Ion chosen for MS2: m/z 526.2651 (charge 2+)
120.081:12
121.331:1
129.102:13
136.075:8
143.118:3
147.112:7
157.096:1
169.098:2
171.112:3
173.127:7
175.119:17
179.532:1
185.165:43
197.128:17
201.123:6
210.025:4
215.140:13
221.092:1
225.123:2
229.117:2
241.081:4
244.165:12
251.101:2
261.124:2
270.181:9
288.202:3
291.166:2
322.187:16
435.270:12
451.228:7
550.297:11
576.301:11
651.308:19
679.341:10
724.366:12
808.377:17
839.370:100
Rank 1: VLGMAEEFR
How sure: 99%
Mods: none
Theoretical neutral mass: 1050.5168 Da
Mass error: -1.1 ppm
Backbone bonds with an ion: 6 of 8
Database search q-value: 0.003
Stretches of unproven order: V1-L2, A5-E6
Fragment annotation: 175.119 [y1], 322.187 [y2], 451.228 [y3], 651.308 [y5], 839.370 [y7], 270.181 [b3], 185.165 [a2], 143.118 [internal LG-CO], 171.112 [internal LG], 120.081 [F immonium]

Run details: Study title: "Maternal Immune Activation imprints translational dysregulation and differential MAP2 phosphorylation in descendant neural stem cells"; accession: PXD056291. The sample was sourced from Mus musculus. Urea lysis, DTT/IAM, trypsin bead digestion, desalting and TiO2 phosphopeptide enrichment on AssayMAP Bravo; nanoLC (90 min gradient) on Q Exactive Plus, data-dependent HCD. Experimental condition: material: neural stem cell line from fetal forebrain. Proteolysis was carried out with trypsin.